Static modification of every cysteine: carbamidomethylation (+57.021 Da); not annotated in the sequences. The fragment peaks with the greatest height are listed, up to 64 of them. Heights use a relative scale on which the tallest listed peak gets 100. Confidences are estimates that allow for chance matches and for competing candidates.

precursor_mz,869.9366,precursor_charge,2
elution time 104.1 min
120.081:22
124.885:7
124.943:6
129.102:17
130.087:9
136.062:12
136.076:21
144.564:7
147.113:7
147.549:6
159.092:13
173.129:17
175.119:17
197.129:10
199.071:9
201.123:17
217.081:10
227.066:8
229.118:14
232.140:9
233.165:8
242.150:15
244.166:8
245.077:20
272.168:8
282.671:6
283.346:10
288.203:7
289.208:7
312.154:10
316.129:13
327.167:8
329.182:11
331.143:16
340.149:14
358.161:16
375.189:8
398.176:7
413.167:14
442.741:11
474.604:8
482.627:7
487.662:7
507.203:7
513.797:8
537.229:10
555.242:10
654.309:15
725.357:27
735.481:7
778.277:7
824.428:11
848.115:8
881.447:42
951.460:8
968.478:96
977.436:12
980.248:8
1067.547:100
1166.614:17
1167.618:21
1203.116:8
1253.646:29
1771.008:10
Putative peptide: EDIQSVVSGVTTAYNR (prob. 99%)
Calculated mass: 1737.8533 Da
Precursor mass error: +3.0 ppm
Intensity explained: 59%
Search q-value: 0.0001
From protein: IQ motif containing GTPase activating protein 1 (iqgap1, A0A8C4HVJ3)
Order not shown by the fragments: E1-D2, T11-N15
Peak labels: 136.076 = imm. Y | 173.129 = internal-VT-CO | 175.119 = y1 | 201.123 = internal-VT | 217.081 = a2 | 227.066 = b2-H2O | 229.118 = internal-DI | 242.150 = internal-IQ | 245.077 = b2 | 329.182 = internal-IQS | 340.149 = b3-H2O | 358.161 = b3 | 555.242 = b5-H2O | 654.309 = b6-H2O | 725.357 = y6 | 824.428 = y7 | 881.447 = y8 | 951.460 = y9-NH3 | 968.478 = y9 | 1067.547 = y10 | 1166.614 = y11 | 1167.618 = y11 13C | 1253.646 = y12

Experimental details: The sample was taken from Dicentrarchus labrax. Conditions of this sample: material: liver; time: 85 days of feeding. The proteins had been digested by trypsin. Data acquired on Q Exactive.